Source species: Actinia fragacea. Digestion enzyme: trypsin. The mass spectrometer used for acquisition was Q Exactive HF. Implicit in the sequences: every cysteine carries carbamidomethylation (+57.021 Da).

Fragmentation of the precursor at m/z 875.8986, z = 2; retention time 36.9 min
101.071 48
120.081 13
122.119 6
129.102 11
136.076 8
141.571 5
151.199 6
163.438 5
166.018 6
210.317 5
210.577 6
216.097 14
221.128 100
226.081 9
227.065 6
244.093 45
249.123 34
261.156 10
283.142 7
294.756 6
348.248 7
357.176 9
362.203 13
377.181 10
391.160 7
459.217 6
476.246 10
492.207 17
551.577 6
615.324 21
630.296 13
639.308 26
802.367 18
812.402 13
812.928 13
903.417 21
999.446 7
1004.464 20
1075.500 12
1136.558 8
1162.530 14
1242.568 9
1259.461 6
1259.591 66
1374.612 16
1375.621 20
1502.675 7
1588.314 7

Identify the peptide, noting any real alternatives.
  TFQDPSATTYYNTNK 0.99

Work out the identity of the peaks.
y2 at 261.16, y3 at 362.20, y4 at 476.25, y5 at 639.31, y6 at 802.37, y7 at 903.42, y8 at 1004.46, y9 at 1075.50, y10 at 1162.53, y11 at 1259.59, y11++ at 630.30, y12 at 1374.61, y13 at 1502.68, b2 at 249.12, b3 at 377.18, b4 at 492.21, y1-H2O at 129.10, y4-NH3 at 459.22, y11-NH3 at 1242.57, a2 at 221.13, int NT at 216.10, int QD at 244.09, int PSAT at 357.18, int FQD at 391.16, imm. Q at 101.07, imm. F at 120.08, imm. Y at 136.08, y12 13C at 1375.62

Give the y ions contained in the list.
y2, y3, y4, y5, y6, y7, y8, y9, y10, y11, y12 and y13.

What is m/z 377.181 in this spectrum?
For m/z 377.181, the assignment is b3: the first 3 residues (TFQ), charge 1+.